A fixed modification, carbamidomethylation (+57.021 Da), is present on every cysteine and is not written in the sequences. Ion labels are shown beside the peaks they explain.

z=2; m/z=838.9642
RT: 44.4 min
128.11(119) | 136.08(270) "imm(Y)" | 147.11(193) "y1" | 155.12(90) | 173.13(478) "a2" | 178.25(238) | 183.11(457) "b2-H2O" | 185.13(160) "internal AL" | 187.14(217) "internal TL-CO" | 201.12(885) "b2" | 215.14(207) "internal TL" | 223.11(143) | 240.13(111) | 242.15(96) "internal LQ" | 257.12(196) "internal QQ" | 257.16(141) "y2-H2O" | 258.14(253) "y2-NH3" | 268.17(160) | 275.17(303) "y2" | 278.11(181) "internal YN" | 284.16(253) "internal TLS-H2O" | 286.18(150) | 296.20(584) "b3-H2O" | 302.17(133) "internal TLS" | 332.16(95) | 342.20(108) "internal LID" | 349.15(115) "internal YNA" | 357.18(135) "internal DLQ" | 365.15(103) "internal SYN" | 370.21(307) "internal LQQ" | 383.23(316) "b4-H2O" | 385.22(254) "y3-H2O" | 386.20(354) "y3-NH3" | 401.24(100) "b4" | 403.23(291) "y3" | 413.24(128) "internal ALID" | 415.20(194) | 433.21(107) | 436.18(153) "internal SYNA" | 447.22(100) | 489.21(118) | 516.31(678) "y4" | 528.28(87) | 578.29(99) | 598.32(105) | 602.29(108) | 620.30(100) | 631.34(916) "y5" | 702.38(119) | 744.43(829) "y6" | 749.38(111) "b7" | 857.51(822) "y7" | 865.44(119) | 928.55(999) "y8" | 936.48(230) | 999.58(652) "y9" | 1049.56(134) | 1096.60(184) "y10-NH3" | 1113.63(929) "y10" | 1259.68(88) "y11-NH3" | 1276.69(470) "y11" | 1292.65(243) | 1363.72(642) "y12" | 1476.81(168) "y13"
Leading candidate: VTLSYNAALIDLQQK - 0.99
Modifications: none | Explained intensity: 83% | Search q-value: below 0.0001 | Observed mass: 1675.914 Da | Residues the ladder does not order: V1-T2

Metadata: Taxonomy: Prevotella intermedia ATCC 25611 = DSM 20706. Conditions of this sample: strain: ATCC 25611. The peptides come from proteins digested with trypsin. Mass spectrometer: Orbitrap Fusion Lumos.